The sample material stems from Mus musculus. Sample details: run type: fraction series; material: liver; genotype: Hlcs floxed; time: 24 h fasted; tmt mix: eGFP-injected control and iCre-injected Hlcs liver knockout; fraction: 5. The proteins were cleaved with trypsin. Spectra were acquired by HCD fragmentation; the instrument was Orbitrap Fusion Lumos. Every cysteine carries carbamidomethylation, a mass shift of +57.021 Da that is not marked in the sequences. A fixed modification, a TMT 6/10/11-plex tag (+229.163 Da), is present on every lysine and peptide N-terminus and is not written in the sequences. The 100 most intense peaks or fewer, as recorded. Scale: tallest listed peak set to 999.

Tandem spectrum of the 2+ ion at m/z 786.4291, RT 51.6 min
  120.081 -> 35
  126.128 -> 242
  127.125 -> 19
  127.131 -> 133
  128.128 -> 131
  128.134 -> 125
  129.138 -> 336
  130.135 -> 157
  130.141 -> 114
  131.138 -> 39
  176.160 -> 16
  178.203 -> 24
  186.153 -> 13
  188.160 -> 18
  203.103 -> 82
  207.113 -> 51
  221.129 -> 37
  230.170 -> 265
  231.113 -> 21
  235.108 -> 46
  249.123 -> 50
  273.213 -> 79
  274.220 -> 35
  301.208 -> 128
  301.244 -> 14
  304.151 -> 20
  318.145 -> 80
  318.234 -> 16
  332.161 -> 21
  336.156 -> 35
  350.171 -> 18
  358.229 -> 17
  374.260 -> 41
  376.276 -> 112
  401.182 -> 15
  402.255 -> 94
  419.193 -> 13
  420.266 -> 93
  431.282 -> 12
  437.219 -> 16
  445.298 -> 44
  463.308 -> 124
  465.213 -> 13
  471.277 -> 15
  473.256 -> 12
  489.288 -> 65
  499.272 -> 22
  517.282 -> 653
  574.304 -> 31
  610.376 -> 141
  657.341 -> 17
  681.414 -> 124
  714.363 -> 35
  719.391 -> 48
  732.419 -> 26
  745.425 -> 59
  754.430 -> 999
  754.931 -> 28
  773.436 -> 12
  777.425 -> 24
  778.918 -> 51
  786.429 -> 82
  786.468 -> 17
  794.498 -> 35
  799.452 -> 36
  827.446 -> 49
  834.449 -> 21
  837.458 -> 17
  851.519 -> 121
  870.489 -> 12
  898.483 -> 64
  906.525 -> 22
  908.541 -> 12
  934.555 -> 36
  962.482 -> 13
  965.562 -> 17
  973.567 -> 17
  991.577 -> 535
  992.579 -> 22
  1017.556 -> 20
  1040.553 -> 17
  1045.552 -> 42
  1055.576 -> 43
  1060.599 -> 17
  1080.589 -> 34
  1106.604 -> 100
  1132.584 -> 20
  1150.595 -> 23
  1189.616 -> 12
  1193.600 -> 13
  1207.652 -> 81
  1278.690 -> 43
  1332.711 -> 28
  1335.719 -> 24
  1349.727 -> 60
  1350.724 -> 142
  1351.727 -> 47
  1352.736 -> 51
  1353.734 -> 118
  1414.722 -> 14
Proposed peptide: ATN(deam)GM(ox)GLAFSK
Certainty: 99%
Formula: C63[13C]8H116N14[15N]2O21S
Backbone bonds with an ion: 10 of 10
Neutral mass: 1570.844 Da
Explained peaks:
m/z 120.08: immonium F
m/z 126.13: tag reporter
m/z 127.13: tag reporter
m/z 127.13: tag reporter
m/z 128.13: tag reporter
m/z 128.13: tag reporter
m/z 129.14: tag reporter
m/z 130.14: tag reporter
m/z 130.14: tag reporter
m/z 131.14: tag reporter
m/z 230.17: cleaved tag
m/z 273.21: a1
m/z 301.21: b1
m/z 374.26: a2
m/z 376.28: y1
m/z 402.26: b2
m/z 445.30: y2-H2O
m/z 463.31: y2
m/z 489.29: a3
m/z 499.27: b3-H2O
m/z 517.28: b3
m/z 574.30: b4
m/z 610.38: y3
m/z 657.34: b5-CH4SO
m/z 681.41: y4
m/z 714.36: b6-CH4SO
m/z 754.43: p-CH4SO 2+
m/z 754.93: p-CH4SO 2+ iso1
m/z 777.43: p-H2O 2+
m/z 786.43: p 2+
m/z 794.50: y5
m/z 827.45: b7-CH4SO
m/z 851.52: y6
m/z 898.48: b8-CH4SO
m/z 934.56: y7-CH4SO
m/z 962.48: b8
m/z 991.58: y8-CH4SO
m/z 992.58: y8-CH4SO iso1
m/z 1045.55: b9-CH4SO
m/z 1055.58: y8
m/z 1106.60: y9-CH4SO
m/z 1132.58: b10-CH4SO
m/z 1207.65: y10-CH4SO